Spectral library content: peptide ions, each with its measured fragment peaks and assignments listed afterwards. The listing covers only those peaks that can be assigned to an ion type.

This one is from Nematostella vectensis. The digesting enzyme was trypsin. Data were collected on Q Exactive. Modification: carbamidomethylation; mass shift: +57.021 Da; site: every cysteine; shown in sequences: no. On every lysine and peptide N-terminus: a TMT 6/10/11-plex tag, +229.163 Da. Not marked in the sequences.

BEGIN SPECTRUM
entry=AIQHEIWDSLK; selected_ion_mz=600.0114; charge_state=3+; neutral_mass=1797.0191
|| MZ || Relative intensity || Annotation ||
|| 101.070 || 3 || immonium Q ||
|| 102.054 || 7 || immonium E ||
|| 110.070 || 86 || immonium H ||
|| 159.090 || 12 || immonium W ||
|| 230.167 || 18 || whole tag ||
|| 249.095 || 3 || int HE-H2O ||
|| 267.105 || 4 || int HE ||
|| 301.204 || 6 || b1 ||
|| 302.110 || 2 || int WD ||
|| 376.271 || 25 || y1 ||
|| 414.286 || 14 || b2 ||
|| 489.354 || 11 || y2 ||
|| 514.350 || 4 || a3 ||
|| 542.343 || 70 || b3 ||
|| 576.384 || 36 || y3 ||
|| 594.003 || 3 || precursor-H2O+++ ||
|| 651.406 || 16 || a4 ||
|| 679.400 || 69 || b4 ||
|| 691.410 || 27 || y4 ||
|| 780.447 || 23 || a5 ||
|| 808.441 || 100 || b5 ||
|| 877.486 || 33 || y5 ||
|| 893.528 || 4 || a6 ||
|| 921.525 || 13 || b6 ||
|| 990.570 || 9 || y6 ||
|| 1222.629 || 3 || b8 ||
END SPECTRUM
Conf.: 0.99

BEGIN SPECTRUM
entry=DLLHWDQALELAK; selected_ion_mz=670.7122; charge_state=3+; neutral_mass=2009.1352
|| MZ || Relative intensity || Annotation ||
|| 101.070 || 10 || immonium Q ||
|| 110.070 || 94 || immonium H ||
|| 159.090 || 79 || immonium W ||
|| 230.167 || 28 || whole tag ||
|| 243.131 || 6 || int LE ||
|| 244.090 || 5 || int DQ ||
|| 302.109 || 9 || int WD ||
|| 315.125 || 6 || int DQA ||
|| 376.271 || 49 || y1 ||
|| 430.167 || 7 || int WDQ ||
|| 430.281 || 7 || a2 ||
|| 439.166 || 5 || int HWD ||
|| 447.307 || 70 || y2 ||
|| 458.275 || 31 || b2 ||
|| 543.363 || 9 || a3 ||
|| 560.389 || 53 || y3 ||
|| 571.357 || 93 || b3 ||
|| 680.420 || 26 || a4 ||
|| 689.430 || 52 || y4 ||
|| 708.415 || 100 || b4 ||
|| 802.512 || 30 || y5 ||
|| 866.497 || 7 || a5 ||
|| 873.548 || 16 || y6 ||
|| 894.492 || 17 || b5 ||
|| 984.581 || 5 || y7-NH3 ||
|| 1001.607 || 5 || y7 ||
|| 1009.517 || 100 || b6 ||
|| 1109.580 || 19 || a7 ||
|| 1116.632 || 7 || y8 ||
|| 1137.573 || 72 || b7 ||
|| 1180.614 || 5 || a8 ||
|| 1190.599 || 6 || b8-H2O ||
|| 1208.610 || 50 || b8 ||
|| 1321.692 || 5 || b9 ||
|| 1450.732 || 5 || b10 ||
END SPECTRUM
Conf.: 0.99

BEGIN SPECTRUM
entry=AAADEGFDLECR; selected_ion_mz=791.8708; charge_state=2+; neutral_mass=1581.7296
|| MZ || Relative intensity || Annotation ||
|| 112.087 || 11 || immonium R-NH3 ||
|| 120.080 || 21 || immonium F ||
|| 133.042 || 13 || immonium C(cam) ||
|| 158.092 || 17 || y1-NH3 ||
|| 175.118 || 45 || y1 ||
|| 230.169 || 96 || whole tag ||
|| 273.211 || 35 || a1 ||
|| 301.206 || 51 || b1 ||
|| 318.121 || 32 || y2-NH3 ||
|| 335.148 || 89 || y2 ||
|| 344.248 || 13 || a2 ||
|| 372.242 || 34 || b2 ||
|| 443.280 || 23 || b3 ||
|| 558.306 || 70 || b4 ||
|| 577.273 || 100 || y4 ||
|| 687.347 || 26 || b5 ||
|| 744.368 || 27 || b6 ||
|| 863.441 || 9 || a7 ||
|| 891.437 || 11 || b7 ||
|| 896.388 || 25 || y7 ||
|| 1006.462 || 94 || b8 ||
|| 1007.414 || 8 || y8-H2O ||
|| 1025.430 || 53 || y8 ||
|| 1119.546 || 13 || b9 ||
|| 1140.455 || 11 || y9 ||
|| 1211.493 || 15 || y10 ||
|| 1248.588 || 19 || b10 ||
|| 1282.530 || 26 || y11 ||
END SPECTRUM
Conf.: 0.99

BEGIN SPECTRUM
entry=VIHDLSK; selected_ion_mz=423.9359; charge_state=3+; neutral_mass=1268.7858
|| MZ || Relative intensity || Annotation ||
|| 110.071 || 100 || immonium H ||
|| 201.123 || 8 || int LS ||
|| 230.169 || 21 || whole tag ||
|| 253.092 || 7 || int HD ||
|| 301.242 || 7 || a1 ||
|| 329.237 || 32 || b1 ||
|| 366.175 || 2 || int IHD ||
|| 376.274 || 15 || y1 ||
|| 414.326 || 6 || a2 ||
|| 442.321 || 67 || b2 ||
|| 445.295 || 2 || y2-H2O ||
|| 463.306 || 49 || y2 ||
|| 551.384 || 12 || a3 ||
|| 576.389 || 20 || y3 ||
|| 579.379 || 35 || b3 ||
|| 666.411 || 2 || a4 ||
|| 673.406 || 2 || y4-H2O ||
|| 691.416 || 15 || y4 ||
|| 694.406 || 55 || b4 ||
|| 828.475 || 3 || y5 ||
END SPECTRUM
Conf.: 0.99